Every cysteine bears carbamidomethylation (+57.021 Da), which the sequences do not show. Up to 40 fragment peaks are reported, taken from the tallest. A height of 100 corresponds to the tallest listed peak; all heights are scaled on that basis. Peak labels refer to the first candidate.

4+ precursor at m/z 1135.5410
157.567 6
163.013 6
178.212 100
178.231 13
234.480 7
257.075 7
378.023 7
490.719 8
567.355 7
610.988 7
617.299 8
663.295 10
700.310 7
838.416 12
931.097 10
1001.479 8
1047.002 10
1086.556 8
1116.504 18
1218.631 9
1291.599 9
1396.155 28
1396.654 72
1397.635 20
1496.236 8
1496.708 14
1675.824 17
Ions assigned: 663.30 -> b6+, 838.42 -> y14++, 931.10 -> y24+++, 1001.48 -> b8-NH3+, 1218.63 -> y10+, 1396.16 -> y24++, 1396.65 -> y24++ isotope, 1496.24 -> y26++, 1675.82 -> y14+
Leading candidate: GDFETIK(+114.04)ICDVGVSLPLDENMTVTDPEACYIGTEPWKPK [60%]

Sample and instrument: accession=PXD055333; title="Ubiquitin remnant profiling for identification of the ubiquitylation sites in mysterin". The sample derives from Homo sapiens. Conditions of this sample: strain: HEK293T; material: cells; genotype: mysterin ATPase mutant (K2426A/K2775A) overexpression; extract: K-ε-GG ubiquitin remnant peptide enrichment. Protease for the digest: trypsin. Mass spectrometer: Orbitrap Fusion Lumos. Fragmentation method: HCD.